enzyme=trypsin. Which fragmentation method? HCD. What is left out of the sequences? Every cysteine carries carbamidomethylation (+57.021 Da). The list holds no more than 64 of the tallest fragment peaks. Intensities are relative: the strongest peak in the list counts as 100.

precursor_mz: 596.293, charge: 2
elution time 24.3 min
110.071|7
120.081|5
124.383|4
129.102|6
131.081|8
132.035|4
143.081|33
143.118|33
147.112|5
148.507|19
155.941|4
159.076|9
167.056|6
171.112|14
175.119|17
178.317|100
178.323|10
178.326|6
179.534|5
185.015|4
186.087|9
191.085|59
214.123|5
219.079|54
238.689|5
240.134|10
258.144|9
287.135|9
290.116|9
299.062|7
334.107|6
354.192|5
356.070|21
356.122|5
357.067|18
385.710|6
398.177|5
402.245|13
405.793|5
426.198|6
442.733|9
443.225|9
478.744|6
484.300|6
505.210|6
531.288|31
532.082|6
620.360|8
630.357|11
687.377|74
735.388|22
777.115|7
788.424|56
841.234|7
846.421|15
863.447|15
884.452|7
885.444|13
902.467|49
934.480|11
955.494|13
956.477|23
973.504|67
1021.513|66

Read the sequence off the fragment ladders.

With a charge of 2+, the precursor at m/z 596.293 amounts to 1190.571 Da as a neutral molecule.

y ions read from the C-terminal end; the starting point is water plus a proton (19.018):
y1 175.119: +156.101 = R
y3 402.245: +227.126 = a gap that may be A + R, or L/I + N, or Q + V (this step gives no order)
y4 531.288: +129.043 = E
y5 630.357: +99.069 = V
y6 687.377: +57.020 = G
y7 788.424: +101.047 = T
y8 902.467: +114.043 = N
y9 973.504: +71.037 = A
What remains between the final y ion and the whole peptide (MH+)? 218.07 = a gap that may be A + M(+15.99), or M + S (this step gives no order)

The b-ion series, read from the N-terminus, with a start of 1.007 (one proton):
b2 219.079: +218.072 = a gap that may be A + M(+15.99), or M + S (this step gives no order)
b3 290.116: +71.037 = A
b5 505.210: +215.094 = a gap that may be N + T, or Q + S (this step gives no order)

The steps fix {218.072}ANTGVE{227.126}R, where a mass stands for residues that they leave open.

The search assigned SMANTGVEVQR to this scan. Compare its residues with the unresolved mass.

The gap of 218.072 is SM, calculated 218.073.
The gap of 227.126 is VQ, calculated 227.127.
Whole peptide: calculated 1190.571 Da, measured 1190.571.

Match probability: 99%
Marked peaks:
131.081: int TG-CO
159.076: int TG
175.119: y1
186.087: int AN
191.085: a2
219.079: b2
240.134: int TGV-H2O
258.144: int TGV
287.135: int ANT
290.116: b3
385.710: y7-H2O 2+
402.245: y3
442.733: y8-H2O 2+
443.225: y8-NH3 2+
478.744: y9-NH3 2+
505.210: b5
531.288: y4
630.357: y5
687.377: y6
788.424: y7
884.452: y8-H2O
885.444: y8-NH3
902.467: y8
955.494: y9-H2O
956.477: y9-NH3
973.504: y9